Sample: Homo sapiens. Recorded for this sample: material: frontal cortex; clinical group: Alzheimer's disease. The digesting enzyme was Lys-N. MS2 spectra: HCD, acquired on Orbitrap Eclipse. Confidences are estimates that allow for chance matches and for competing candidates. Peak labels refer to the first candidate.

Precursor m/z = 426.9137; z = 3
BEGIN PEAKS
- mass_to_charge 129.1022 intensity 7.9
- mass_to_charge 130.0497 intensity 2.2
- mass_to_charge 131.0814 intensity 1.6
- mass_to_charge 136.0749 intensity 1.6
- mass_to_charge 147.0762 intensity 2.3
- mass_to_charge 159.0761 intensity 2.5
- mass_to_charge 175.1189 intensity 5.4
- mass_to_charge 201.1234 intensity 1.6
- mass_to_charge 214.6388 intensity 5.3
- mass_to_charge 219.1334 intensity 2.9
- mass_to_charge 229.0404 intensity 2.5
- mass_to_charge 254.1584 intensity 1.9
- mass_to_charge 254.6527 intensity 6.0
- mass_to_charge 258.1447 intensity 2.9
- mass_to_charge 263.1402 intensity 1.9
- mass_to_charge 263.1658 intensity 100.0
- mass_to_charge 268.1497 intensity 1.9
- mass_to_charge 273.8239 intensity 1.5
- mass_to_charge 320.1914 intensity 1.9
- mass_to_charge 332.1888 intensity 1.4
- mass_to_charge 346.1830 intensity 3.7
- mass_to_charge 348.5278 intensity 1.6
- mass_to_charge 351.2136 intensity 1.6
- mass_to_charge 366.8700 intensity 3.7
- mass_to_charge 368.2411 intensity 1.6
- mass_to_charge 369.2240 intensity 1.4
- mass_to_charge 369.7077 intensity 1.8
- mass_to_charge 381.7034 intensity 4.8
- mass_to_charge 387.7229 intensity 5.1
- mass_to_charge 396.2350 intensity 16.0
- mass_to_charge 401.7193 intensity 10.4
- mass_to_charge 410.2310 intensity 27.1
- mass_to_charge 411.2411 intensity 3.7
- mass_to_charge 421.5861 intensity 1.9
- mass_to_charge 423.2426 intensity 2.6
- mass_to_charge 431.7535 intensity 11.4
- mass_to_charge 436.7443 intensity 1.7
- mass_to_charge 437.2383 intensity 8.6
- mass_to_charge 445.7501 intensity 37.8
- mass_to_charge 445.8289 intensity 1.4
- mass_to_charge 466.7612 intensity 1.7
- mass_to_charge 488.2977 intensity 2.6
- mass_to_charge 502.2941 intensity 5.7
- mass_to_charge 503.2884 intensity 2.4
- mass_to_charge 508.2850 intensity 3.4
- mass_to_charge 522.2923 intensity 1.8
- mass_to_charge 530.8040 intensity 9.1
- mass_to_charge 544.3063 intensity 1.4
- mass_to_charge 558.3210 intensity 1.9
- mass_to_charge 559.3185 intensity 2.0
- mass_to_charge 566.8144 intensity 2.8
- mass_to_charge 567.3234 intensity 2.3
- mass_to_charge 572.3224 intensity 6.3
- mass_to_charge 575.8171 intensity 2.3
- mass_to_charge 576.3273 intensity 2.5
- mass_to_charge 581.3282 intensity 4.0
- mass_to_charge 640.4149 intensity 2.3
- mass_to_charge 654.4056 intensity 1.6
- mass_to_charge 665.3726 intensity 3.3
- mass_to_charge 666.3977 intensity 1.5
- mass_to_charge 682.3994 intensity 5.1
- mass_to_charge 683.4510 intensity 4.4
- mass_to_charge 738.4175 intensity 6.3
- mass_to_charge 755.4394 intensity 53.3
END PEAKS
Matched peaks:
| m/z | ion |
|---|---|
| 219.1334 | y2 |
| 575.8171 | y12²⁺ |
| 682.3994 | b7 |
| 410.2310 | b8²⁺ |
| 445.7501 | b9²⁺ |
| 502.2941 | b10²⁺ |
| 530.8040 | b11²⁺ |
| 581.3282 | b12²⁺ |
| 201.1234 | y2-H2O |
| 258.1447 | y3-H2O |
| 566.8144 | y12-H2O²⁺ |
| 254.1584 | b5-NH3²⁺ |
| 665.3726 | b7-NH3 |
| 401.7193 | b8-NH3²⁺ |
| 436.7443 | b9-H2O²⁺ |
| 437.2383 | b9-NH3²⁺ |
| 522.2923 | b11-NH3²⁺ |
| 572.3224 | b12-H2O²⁺ |
| 654.4056 | a7 |
| 396.2350 | internal-PRAA |
Candidate sequences:
1. KPRAASAHAIGTV	firm
Molecular formula: C55H95N19O16
Bonds covered: 7 of 12
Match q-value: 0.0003
Protein: cAMP-dependent protein kinase type II-beta regulatory subunit (PRKAR2B, P31323)
Position in protein: 359-371
Order not shown by the fragments: P2-A7